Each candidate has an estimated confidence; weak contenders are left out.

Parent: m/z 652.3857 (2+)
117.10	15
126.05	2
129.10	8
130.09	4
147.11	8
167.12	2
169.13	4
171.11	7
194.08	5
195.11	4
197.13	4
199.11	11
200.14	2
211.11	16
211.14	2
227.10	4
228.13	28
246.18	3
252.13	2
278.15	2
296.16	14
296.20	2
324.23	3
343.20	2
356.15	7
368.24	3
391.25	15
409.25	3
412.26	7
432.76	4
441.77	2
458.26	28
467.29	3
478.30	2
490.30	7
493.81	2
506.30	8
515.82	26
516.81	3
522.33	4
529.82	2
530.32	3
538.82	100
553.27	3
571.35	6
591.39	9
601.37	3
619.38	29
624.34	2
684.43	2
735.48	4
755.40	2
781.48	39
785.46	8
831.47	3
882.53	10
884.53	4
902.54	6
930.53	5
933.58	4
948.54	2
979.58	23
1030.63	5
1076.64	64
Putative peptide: VQPPTPLLPS(fo)VK
Chance of being right: 0.90
Modifications: formylation on S10 | Chemical formula: C61H102N14O17 | Precursor error: +1.6 ppm | Share of listed intensity explained: 75% | Bond coverage: 9 of 11 | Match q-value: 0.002 | Taxon: Homo sapiens | Measured neutral mass: 1302.757 Da | Order not fixed by the main ion series: V1-Q2, P9-S10
Explained peaks: 129.10: y1-18; 130.09: y1-17; 147.11: y1; 167.12: internal PP-28; 171.11: internal PT-28; 195.11: internal PP; 199.11: internal PT; 200.14: a2; 211.11: b2-17; 211.14: internal PL; 228.13: b2; 246.18: y2; 278.15: internal PPT-18; 296.16: internal PPT; 324.23: internal PLL; 343.20: y3-18; 391.25: y7^2; 409.25: internal PTPL; 432.76: y8-18^2; 441.77: y8^2; 458.26: y4; 490.30: y9^2; 506.30: internal PPTPL; 522.33: internal PTPLL; 529.82: y10-18^2; 530.32: y10-18^2 M+1; 538.82: y10^2; 571.35: y5; 619.38: internal PPTPLL; 684.43: y6; 781.48: y7; 882.53: y8; 979.58: y9; 1076.64: y10

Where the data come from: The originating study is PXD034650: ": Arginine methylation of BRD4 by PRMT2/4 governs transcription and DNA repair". Species of origin: Homo sapiens. Sample details: strain: HEK293T; material: Myc-BRD4 immunoprecipitate gel band; genotype: overexpression of Myc-BRD4. Protein digestion was performed with trypsin. Instrument = Orbitrap Fusion Lumos; fragmentation = HCD.